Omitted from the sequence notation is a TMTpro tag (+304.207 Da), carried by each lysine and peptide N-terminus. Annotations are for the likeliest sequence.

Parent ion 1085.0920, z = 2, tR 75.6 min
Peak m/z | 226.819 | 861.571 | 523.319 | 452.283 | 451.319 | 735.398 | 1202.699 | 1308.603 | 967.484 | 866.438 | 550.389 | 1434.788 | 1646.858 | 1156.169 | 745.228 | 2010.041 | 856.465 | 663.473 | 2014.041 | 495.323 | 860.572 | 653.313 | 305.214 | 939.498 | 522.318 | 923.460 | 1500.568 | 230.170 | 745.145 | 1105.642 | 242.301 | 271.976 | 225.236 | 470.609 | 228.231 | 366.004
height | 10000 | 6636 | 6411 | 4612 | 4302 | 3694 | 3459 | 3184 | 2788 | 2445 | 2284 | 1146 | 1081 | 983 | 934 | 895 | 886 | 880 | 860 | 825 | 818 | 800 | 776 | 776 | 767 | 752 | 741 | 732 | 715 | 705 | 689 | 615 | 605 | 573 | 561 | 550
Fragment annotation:
m/z 451.319: y1 +K
m/z 550.389: y2 +V
m/z 663.473: y3 +I
m/z 861.571: y5 +PT
m/z 1105.642: y7 +ED
m/z 1202.699: y8 +P
m/z 1434.788: y10 +MT
m/z 1646.858: y12 +PD
m/z 452.283: b1 +F
m/z 523.319: b2 +A
m/z 735.398: b4 +PD
m/z 866.438: b5 +M
m/z 967.484: b6 +T
m/z 1308.603: b9 +PED
m/z 495.323: a2
m/z 653.313: int(PEDPTI)
m/z 305.214: tag ion
Peptide matches:
#1 FAPDMTPEDPTIVK [almost certain, 99%]
Modified residues: only the fixed ones; Formula: C86[13C]14H159N17[15N]4O29S; Calculated monoisotopic mass: 2168.1684 Da; Precursor mass error: +0.5 ppm; Intensity explained: 66%; Neutral mass: 2168.169 Da; Residues whose order the peaks leave open: P3-D4, E8-D9, P10-T11

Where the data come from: This one is from Bdellovibrio bacteriovorus HD100. Recorded for this sample: strain: HD100 and K-12 MG1655; material: cell pellet; genotype: wild type; medium: Ca/HEPES buffer. The peptides come from proteins digested with trypsin. Mass spectrometer used: Orbitrap Fusion Lumos.